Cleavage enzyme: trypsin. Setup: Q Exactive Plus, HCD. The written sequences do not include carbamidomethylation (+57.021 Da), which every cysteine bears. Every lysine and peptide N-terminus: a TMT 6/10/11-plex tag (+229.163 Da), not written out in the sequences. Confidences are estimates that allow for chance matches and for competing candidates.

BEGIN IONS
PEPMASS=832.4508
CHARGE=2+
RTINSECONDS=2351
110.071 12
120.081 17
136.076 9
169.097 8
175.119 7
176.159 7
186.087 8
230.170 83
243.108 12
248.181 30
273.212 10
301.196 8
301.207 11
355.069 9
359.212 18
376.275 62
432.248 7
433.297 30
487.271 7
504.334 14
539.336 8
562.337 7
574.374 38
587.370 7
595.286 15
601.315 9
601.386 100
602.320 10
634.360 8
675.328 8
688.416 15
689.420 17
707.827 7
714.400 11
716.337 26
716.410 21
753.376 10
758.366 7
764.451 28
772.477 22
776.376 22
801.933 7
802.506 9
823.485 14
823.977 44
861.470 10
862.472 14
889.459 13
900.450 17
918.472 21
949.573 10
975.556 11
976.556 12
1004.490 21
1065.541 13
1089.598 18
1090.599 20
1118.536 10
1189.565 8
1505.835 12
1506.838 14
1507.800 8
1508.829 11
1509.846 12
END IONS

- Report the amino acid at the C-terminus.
  K = lysine.

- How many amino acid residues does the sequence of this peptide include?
  Peptide length = 10 residues.

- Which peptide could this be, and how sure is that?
  AMGTYFPQYK 99%

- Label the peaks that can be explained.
  m/z 230.170: whole tag
m/z 376.275: y1
m/z 764.451: y4
m/z 900.450: b6
m/z 120.081: F immonium
m/z 301.207: b1
m/z 753.376: b5
m/z 273.212: a1
m/z 136.076: Y immonium
m/z 539.336: y2
m/z 432.248: b2
Another precursor seems to contribute: EQNLFLNPTK (2+, m/z 831.49): b2 487.271, y3 574.374, b3 601.315, y4 688.416, b4 714.400, b5 861.470